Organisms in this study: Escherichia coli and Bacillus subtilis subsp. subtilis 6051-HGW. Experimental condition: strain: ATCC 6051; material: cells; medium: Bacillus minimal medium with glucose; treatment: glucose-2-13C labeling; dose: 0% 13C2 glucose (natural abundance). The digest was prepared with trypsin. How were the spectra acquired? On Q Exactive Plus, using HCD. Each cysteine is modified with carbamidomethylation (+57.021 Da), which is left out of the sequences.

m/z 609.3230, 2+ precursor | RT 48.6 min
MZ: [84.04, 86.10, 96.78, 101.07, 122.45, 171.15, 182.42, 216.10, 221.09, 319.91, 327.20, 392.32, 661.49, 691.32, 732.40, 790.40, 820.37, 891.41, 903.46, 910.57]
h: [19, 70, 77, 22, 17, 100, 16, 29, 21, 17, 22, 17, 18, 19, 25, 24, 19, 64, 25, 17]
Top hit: NTVLVTDEGAAK
Match confidence: 90%
Could also be: none found
Calculated monoisotopic mass: 1216.6299 Da
Backbone bonds with an ion: 4 of 11
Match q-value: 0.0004
Protein match: Central glycolytic genes regulator (cggR, O32253)
Species: Bacillus subtilis
Assigned peaks:
ion	m/z
imm L/I	86.10
b2	216.10
y9	903.46
y8	790.40
imm E-18	84.04
y7	691.32